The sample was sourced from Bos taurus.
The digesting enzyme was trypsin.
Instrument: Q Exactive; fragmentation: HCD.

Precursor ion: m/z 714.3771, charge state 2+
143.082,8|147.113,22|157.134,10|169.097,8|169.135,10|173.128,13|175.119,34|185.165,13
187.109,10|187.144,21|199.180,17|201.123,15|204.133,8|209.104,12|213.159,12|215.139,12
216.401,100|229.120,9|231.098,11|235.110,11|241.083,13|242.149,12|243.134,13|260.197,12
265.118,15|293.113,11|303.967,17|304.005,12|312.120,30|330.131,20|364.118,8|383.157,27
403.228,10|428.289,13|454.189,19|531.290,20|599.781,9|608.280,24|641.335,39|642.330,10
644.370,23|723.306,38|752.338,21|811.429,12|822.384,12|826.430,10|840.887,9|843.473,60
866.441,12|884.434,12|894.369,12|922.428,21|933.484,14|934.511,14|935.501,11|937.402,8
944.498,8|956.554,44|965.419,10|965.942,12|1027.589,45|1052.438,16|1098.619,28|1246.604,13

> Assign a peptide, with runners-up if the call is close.
EEAAALQALQLDR
Confidence: 99%
Could also be: n/a

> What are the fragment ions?
y7 = 843.47; y9 = 1027.59; y8 = 956.55; y12-NH3++ = 641.34; y1 = 175.12; b3-H2O = 312.12; y10 = 1098.62; b4-H2O = 383.16; y5 = 644.37; b3 = 330.13; y4 = 531.29; b5-H2O = 454.19; b2-H2O = 241.08; a2 = 231.10; y3 = 403.23; y7-NH3 = 826.43